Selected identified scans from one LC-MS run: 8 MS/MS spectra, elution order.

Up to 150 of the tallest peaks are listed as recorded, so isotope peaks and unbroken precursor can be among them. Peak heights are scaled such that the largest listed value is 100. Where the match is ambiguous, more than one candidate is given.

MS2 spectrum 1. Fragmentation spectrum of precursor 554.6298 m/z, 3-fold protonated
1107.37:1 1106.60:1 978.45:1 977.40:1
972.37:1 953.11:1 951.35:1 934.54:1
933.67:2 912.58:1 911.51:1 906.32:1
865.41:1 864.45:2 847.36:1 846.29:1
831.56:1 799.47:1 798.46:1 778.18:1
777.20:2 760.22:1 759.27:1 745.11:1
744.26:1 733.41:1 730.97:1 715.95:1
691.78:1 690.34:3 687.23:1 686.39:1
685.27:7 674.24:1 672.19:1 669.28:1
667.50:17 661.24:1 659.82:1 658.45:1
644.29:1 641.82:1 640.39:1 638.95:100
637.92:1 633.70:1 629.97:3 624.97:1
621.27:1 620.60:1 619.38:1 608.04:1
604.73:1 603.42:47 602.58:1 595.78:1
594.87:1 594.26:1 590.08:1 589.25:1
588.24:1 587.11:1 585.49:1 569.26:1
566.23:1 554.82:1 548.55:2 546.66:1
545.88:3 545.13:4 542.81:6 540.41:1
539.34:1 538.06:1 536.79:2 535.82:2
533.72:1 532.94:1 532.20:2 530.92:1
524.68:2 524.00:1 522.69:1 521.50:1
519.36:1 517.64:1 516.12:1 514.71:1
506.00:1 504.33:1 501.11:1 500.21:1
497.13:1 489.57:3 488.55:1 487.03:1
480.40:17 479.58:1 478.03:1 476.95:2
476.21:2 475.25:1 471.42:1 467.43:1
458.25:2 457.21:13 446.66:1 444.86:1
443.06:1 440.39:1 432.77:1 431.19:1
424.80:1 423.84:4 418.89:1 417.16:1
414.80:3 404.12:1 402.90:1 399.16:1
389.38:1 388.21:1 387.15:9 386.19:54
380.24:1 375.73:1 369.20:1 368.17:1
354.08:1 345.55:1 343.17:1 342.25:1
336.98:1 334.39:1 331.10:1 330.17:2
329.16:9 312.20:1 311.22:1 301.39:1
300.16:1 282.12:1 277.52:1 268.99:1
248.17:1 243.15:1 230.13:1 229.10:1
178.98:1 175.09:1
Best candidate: [TMT6plex]-SSQSASSLEVAGPGR [99%]
Peak annotations: 638.95 [b11 2+]; 386.19 [y4]; 603.42 [b10 2+]; 667.50 [b12 2+]; 480.40 [b8-H2O 2+]; 457.21 [y5]; 329.16 [y3]; 387.15 [y4 iso1]; 685.27 [y7]; 423.84 [b7-H2O 2+]; 690.34 [b5]; 489.57 [b8 2+]; 458.25 [y5 iso1]; 686.39 [y7 iso1]

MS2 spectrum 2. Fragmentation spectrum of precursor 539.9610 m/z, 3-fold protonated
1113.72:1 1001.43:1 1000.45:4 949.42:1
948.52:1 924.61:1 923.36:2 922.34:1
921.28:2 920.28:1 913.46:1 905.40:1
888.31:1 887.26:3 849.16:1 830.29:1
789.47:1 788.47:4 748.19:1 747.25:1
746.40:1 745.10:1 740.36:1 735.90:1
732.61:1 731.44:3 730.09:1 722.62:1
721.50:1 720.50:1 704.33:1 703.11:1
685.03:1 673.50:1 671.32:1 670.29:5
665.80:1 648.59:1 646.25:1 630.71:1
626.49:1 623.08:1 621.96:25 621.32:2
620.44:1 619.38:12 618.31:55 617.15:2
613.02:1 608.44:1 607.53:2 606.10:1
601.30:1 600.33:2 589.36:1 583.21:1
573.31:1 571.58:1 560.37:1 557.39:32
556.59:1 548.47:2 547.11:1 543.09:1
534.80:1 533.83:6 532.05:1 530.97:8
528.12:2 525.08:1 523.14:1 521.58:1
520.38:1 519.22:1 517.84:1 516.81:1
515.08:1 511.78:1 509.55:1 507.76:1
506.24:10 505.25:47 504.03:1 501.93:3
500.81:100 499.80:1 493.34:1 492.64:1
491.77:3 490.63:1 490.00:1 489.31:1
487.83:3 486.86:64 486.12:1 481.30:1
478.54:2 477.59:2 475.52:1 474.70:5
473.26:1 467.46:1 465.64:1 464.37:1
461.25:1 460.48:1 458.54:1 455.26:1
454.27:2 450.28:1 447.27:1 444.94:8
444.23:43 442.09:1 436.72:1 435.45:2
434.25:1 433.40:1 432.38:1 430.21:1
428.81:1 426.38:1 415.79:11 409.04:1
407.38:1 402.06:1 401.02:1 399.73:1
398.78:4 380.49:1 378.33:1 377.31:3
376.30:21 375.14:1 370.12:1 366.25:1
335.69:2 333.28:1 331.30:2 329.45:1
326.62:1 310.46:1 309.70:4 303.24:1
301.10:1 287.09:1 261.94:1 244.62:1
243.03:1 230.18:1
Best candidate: [TMT6plex]-SHSEC[Carbamidomethyl]GIIEK[TMT6plex] [99%]
Peak annotations: 500.81 [b7 2+]; 618.31 [y3]; 505.25 [y2]; 444.23 [b6 2+]; 557.39 [b8 2+]; 621.96 [b9 2+]; 376.30 [y1]; 619.38 [y3 iso1]; 415.79 [b5 2+]; 506.24 [y2 iso1]; 530.97 [y7-NH3 2+]; 670.29 [b4]; 474.70 [y6 2+]; 309.70 [y3 2+]; 1000.45 [b7]; 788.47 [y5]; 491.77 [b7-H2O 2+]; 731.44 [y4]; 377.31 [y1 iso1]; 887.26 [b6]; 454.27 [b2]; 1001.43 [b7 iso1]; 888.31 [b6 iso1]; 671.32 [b4 iso1]; 732.61 [y4 iso1]; 789.47 [y5 iso1]; 455.26 [b2 iso1]

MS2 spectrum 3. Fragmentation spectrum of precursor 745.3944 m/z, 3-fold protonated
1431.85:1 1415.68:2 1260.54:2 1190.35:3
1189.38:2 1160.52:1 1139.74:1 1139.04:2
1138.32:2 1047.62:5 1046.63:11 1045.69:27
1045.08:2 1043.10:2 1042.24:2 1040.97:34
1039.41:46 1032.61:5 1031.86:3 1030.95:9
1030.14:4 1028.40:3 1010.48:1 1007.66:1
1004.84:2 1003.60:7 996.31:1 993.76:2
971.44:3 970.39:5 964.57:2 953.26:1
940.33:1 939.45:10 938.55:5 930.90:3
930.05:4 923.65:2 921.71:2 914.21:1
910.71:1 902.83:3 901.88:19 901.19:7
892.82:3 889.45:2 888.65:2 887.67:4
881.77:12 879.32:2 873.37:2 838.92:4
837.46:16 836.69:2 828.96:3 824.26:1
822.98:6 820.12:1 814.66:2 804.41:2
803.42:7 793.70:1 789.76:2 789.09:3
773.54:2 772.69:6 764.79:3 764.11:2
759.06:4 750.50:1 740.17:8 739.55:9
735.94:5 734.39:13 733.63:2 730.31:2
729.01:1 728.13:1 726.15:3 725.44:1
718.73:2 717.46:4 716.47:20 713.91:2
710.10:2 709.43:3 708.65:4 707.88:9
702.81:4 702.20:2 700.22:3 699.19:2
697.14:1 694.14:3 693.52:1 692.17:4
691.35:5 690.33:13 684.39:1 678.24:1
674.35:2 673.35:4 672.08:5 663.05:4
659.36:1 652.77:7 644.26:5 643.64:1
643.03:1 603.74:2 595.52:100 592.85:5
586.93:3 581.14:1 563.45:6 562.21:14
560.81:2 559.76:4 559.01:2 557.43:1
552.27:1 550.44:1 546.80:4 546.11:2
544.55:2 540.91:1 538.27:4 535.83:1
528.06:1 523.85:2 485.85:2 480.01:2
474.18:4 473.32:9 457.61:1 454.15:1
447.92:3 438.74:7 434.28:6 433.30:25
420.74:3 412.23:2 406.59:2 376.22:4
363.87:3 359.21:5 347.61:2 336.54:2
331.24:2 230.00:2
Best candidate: [TMT6plex]-ENPRNFSDNQLQEGK[TMT6plex] [99%]
Peak annotations: 595.52 [b8 2+]; 1045.69 [y7]; 433.30 [y2]; 716.47 [b10 2+]; 901.88 [b13 2+]; 562.21 [y3]; 690.33 [y4]; 881.77 [y13 2+]; 1046.63 [y7 iso1]; 739.55 [parent-H2O 3+]; 473.32 [b2]; 803.42 [y5]; 434.28 [y2 iso1]; 691.35 [y4 iso1]; 938.55 [y14 2+]; 376.22 [y1]; 673.35 [y4-NH3]; 674.35 [y4-NH3 iso1]; 804.41 [y5 iso1]

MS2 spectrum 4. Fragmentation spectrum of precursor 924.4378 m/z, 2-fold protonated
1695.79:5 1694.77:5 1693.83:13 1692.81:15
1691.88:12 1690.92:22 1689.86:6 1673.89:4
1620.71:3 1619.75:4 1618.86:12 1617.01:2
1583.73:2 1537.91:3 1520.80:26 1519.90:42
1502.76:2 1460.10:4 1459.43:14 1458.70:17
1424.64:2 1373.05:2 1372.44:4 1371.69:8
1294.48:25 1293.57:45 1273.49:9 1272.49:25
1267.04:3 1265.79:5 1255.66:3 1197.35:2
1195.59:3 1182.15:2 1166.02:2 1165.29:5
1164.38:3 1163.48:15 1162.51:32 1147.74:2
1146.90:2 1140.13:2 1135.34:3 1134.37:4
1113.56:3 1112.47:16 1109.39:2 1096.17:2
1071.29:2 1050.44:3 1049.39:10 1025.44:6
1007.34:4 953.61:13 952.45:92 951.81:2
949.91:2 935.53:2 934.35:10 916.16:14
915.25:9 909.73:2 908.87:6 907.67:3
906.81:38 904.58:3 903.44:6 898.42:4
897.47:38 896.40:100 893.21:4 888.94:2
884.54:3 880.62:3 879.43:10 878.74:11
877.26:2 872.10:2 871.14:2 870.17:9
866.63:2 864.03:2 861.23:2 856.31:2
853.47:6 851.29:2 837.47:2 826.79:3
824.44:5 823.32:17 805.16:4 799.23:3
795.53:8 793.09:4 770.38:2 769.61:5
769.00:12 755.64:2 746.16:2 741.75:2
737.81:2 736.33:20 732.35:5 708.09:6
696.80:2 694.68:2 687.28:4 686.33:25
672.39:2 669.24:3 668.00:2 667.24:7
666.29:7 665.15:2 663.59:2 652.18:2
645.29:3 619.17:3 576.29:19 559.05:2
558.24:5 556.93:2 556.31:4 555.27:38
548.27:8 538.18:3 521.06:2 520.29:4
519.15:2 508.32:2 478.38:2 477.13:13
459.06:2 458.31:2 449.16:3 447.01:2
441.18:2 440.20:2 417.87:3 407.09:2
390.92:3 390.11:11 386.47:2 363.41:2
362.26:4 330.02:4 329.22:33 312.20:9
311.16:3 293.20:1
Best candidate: [TMT6plex]-C[Carbamidomethyl]SVC[Carbamidomethyl]SEPIMPEPGR [99%]
Peak annotations: 896.40 [y8]; 952.45 [b6]; 1293.57 [b9]; 897.47 [y8 iso1]; 555.27 [y5]; 329.22 [y3]; 1162.51 [b8]; 1272.49 [y11]; 686.33 [y6]; 1294.48 [b9 iso1]; 736.33 [b4]; 576.29 [b3]; 823.32 [b5]; 1458.70 [y13]; 1112.47 [y10]; 1163.48 [b8 iso1]; 953.61 [b6 iso1]; 477.13 [b2]; 390.11 [b1]; 879.43 [y8-NH3]; 1049.39 [b7]; 934.35 [b6-H2O]; 1273.49 [y11 iso1]; 915.25 [parent-H2O 2+]; 312.20 [y3-NH3]; 548.27 [a3]; 1371.69 [y12]; 1025.44 [y9]; 558.24 [b3-H2O]; 824.44 [b5 iso1]; 362.26 [a1]; 1673.89 [b13]; 556.31 [y5 iso1]; 687.28 [y6 iso1]; 669.24 [y6-NH3]; 538.18 [y5-NH3]; 1050.44 [b7 iso1]; 390.92 [b1 iso1]; 880.62 [y8-NH3 iso1]; 1113.56 [y10 iso1]; 311.16 [y3-H2O]; 935.53 [b6-H2O iso1]; 559.05 [b3-H2O iso1]

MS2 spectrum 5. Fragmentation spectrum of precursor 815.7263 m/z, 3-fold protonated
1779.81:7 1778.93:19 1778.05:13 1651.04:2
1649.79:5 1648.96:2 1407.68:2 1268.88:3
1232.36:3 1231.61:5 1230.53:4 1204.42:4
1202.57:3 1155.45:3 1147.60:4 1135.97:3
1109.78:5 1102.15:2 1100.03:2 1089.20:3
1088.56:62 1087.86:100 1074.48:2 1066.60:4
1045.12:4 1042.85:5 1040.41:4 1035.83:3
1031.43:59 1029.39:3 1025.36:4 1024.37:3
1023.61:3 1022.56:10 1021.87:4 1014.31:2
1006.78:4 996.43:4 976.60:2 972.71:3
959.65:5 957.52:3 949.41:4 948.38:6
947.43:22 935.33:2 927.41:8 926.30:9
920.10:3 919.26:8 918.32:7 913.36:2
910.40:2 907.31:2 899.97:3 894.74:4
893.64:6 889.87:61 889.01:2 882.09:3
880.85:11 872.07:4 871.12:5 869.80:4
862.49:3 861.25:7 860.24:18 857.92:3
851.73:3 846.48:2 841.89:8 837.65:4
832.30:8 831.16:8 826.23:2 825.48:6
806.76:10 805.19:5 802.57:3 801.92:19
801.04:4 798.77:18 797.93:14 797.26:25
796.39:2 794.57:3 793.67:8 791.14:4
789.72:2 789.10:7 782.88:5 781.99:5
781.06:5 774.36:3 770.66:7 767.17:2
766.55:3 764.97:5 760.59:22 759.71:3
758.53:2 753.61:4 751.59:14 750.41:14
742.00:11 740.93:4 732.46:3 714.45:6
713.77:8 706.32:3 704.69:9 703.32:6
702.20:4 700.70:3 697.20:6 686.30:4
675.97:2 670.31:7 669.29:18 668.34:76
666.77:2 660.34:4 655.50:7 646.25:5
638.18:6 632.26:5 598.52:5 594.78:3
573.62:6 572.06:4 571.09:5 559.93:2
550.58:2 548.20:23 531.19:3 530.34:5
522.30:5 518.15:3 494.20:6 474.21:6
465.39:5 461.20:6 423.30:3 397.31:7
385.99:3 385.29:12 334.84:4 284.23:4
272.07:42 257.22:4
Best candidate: [TMT6plex]-SGSSPSQSPC[Carbamidomethyl]SDLEEPWLPR [99%]
Peak annotations: 1087.86 [b18 2+]; 668.34 [y5]; 889.87 [b15 2+]; 1031.43 [b17 2+]; 272.07 [y2]; 797.26 [y6]; 548.20 [b4]; 760.59 [b13 2+]; 947.43 [b8]; 669.29 [y5 iso1]; 860.24 [b7]; 751.59 [b13-H2O 2+]; 385.29 [y3]; 880.85 [b15-H2O 2+ or b15-NH3 2+]; 926.30 [y7]; 919.26 [a8]; 832.30 [a7]; 861.25 [b7 iso1]; 948.38 [b8 iso1]; 461.20 [b3]; 1204.42 [b10]

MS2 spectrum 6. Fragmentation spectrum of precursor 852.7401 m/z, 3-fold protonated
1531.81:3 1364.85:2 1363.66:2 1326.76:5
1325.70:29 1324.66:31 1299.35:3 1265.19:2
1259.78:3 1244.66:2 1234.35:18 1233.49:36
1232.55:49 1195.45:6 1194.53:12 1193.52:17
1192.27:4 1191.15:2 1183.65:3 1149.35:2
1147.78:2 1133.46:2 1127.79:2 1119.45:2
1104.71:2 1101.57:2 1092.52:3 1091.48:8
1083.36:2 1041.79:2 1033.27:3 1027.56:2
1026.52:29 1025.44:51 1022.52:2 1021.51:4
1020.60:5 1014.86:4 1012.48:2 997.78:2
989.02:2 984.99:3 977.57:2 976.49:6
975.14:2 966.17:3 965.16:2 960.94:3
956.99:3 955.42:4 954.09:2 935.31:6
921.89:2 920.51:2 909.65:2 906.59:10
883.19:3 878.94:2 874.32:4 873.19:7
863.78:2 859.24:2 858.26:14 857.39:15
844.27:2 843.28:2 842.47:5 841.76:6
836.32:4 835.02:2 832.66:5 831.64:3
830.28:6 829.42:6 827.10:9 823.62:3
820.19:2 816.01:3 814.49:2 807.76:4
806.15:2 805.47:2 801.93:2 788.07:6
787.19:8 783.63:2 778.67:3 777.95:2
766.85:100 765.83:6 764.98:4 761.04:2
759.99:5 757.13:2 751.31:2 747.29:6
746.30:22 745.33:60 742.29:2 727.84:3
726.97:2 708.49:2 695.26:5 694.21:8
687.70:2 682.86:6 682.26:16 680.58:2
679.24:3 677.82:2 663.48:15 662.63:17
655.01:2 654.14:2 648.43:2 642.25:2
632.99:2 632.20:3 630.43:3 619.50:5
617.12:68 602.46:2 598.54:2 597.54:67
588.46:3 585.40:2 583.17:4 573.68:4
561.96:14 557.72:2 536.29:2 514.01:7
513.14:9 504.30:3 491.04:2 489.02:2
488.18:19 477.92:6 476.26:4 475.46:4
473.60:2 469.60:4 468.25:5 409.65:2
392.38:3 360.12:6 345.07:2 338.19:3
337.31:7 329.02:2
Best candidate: [TMT6plex]-DYEGYPAPAMPDFQPGDTTVR [99%]
Peak annotations: 766.85 [y14 2+]; 617.12 [y11 2+]; 597.54 [b9 2+]; 745.33 [y7]; 1025.44 [b7]; 1232.55 [y11]; 1233.49 [y11 iso1]; 1324.66 [b10]; 1325.70 [b10 iso1]; 1026.52 [b7 iso1]; 746.30 [y7 iso1]; 1193.52 [b9]; 662.63 [b10 2+]; 682.26 [y12 2+]; 857.39 [b5]; 561.96 [b8 2+]; 1194.53 [b9 iso1]; 906.59 [b14 2+]; 1091.48 [b18 2+]; 694.21 [b4]; 476.26 [y4]; 801.93 [y15 2+]

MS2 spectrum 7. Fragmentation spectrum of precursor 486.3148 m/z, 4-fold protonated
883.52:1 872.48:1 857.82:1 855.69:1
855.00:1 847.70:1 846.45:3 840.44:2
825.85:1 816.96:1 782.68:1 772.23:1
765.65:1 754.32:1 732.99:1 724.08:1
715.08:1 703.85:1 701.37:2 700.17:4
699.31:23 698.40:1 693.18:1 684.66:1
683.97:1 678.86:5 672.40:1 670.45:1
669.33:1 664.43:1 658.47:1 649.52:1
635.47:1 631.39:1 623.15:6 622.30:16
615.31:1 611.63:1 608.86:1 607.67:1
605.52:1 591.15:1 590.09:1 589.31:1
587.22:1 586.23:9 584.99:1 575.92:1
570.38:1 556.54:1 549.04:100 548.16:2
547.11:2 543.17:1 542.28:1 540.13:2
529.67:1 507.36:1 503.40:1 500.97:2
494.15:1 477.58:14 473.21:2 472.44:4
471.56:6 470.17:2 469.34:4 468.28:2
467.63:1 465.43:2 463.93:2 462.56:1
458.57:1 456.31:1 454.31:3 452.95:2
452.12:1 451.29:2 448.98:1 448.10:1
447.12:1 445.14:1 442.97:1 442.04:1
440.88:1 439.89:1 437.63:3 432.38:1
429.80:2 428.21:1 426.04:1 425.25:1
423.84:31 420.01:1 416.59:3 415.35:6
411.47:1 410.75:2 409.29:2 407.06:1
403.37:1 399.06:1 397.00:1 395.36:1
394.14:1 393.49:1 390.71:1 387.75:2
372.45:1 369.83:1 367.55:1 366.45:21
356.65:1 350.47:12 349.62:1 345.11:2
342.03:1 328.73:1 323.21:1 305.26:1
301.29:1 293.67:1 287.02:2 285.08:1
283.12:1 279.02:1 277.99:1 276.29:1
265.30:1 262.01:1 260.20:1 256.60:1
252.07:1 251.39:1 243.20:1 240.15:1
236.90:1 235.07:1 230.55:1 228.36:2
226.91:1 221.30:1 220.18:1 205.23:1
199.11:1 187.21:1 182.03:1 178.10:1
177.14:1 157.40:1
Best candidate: [TMT6plex]-GSVLLFPSRPGLLK[TMT6plex] [90%]
Peak annotations: 549.04 [y8 2+]; 423.84 [b6 2+]; 699.31 [b5]; 366.45 [y8 3+]; 622.30 [y9 2+]; 350.47 [b5 2+]; 586.23 [b4]; 415.35 [y9 3+]; 678.86 [y10 2+]; 700.17 [b5 iso1]; 846.45 [b6]; 452.95 [y10 3+]; 587.22 [b4 iso1]

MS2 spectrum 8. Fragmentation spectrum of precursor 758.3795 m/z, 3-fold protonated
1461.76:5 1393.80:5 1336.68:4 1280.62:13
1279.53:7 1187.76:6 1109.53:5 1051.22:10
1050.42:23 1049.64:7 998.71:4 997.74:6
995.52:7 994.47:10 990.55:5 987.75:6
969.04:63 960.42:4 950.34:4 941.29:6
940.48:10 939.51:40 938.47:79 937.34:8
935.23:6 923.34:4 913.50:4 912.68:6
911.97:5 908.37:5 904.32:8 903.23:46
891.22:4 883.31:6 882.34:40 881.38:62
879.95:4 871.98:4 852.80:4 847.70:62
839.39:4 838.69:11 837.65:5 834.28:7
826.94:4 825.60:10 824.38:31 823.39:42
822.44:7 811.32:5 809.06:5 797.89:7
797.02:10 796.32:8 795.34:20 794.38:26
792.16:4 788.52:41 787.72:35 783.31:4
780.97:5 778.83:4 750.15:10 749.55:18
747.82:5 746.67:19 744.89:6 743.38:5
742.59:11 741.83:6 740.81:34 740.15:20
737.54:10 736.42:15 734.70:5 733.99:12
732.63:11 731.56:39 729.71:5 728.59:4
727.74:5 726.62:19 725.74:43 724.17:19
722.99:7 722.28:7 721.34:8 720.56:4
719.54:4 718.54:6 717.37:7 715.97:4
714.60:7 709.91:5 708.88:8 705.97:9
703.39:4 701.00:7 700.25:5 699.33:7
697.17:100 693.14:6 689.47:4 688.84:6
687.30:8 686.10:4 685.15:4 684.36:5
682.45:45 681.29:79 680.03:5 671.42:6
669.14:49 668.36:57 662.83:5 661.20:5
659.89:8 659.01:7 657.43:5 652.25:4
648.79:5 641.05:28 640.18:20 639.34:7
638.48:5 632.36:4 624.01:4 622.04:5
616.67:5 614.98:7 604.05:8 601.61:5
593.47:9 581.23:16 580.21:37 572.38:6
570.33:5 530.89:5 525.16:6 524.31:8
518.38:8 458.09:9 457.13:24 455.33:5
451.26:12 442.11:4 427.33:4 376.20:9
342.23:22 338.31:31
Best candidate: [TMT6plex]-EYAMVDPEDISITELYR [99%]
Peak annotations: 697.17 [b10 2+]; 938.47 [b6]; 681.29 [y5]; 881.38 [y7]; 847.70 [b13 2+]; 668.36 [y11 2+]; 682.45 [y5 iso1]; 725.74 [y12 2+]; 823.39 [b5]; 939.51 [b6 iso1]; 882.34 [y7 iso1]; 731.56 [b11-H2O 2+]; 580.21 [y4]; 740.81 [b11 2+]; 338.31 [y2]; 794.38 [y6]; 1050.42 [b16 2+]; 640.18 [b9 2+]; 724.17 [b4]; 581.23 [y4 iso1]; 451.26 [y3]; 797.02 [b12 2+]; 994.47 [y8]; 1279.53 [b9]; 995.52 [y8 iso1]; 1109.53 [y9]

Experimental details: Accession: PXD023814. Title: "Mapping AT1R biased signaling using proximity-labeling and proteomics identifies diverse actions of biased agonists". The sample analysed here came from Homo sapiens. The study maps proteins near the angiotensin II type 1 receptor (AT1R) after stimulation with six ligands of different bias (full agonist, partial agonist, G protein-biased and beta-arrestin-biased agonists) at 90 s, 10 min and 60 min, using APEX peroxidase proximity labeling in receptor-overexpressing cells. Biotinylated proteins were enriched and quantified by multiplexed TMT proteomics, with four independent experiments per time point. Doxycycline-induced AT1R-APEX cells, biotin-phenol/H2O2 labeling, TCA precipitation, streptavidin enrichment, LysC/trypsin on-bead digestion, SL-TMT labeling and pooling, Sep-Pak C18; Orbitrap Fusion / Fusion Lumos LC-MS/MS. The protease here was trypsin. How were the ions fragmented? By CID. The fragment scans are low resolution (about ±0.5 m/z).